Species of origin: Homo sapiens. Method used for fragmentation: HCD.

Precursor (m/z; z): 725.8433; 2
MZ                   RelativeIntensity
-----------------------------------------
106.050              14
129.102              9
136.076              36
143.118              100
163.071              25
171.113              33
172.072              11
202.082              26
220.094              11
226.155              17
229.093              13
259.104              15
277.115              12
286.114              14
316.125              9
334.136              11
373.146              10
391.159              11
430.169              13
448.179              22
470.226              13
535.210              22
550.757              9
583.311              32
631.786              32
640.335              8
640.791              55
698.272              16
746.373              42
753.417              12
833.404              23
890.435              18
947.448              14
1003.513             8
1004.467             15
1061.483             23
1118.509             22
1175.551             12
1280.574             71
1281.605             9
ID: AVPKEDIYSGGGGGGS
ID confidence: high
Modified residues: none
Precursor error: -1.1 ppm
Matched intensity: 81%
Backbone bonds with an ion: 11 of 15
Protein: Heterogeneous nuclear ribonucleoprotein A0 (HNRNPA0, Q13151)
Protein positions: 173-188
Explained peaks: {"143.118": "a2", "1280.574": "y14", "640.791": "y14^2", "746.373": "internal PKEDIY", "136.076": "imm(Y)", "171.113": "b2", "631.786": "y14-H2O^2", "583.311": "internal PKEDI", "202.082": "y3-H2O", "163.071": "y2", "535.210": "y8", "448.179": "y7", "226.155": "internal PK", "698.272": "y9", "259.104": "y4-H2O", "106.050": "y1", "430.169": "y7-H2O", "229.093": "internal GGGG", "470.226": "internal PKED", "753.417": "b7", "277.115": "y4", "391.159": "y6", "220.094": "y3", "172.072": "internal GGG", "334.136": "y5", "373.146": "y6-H2O", "316.125": "y5-H2O", "640.335": "b6", "1003.513": "b9"}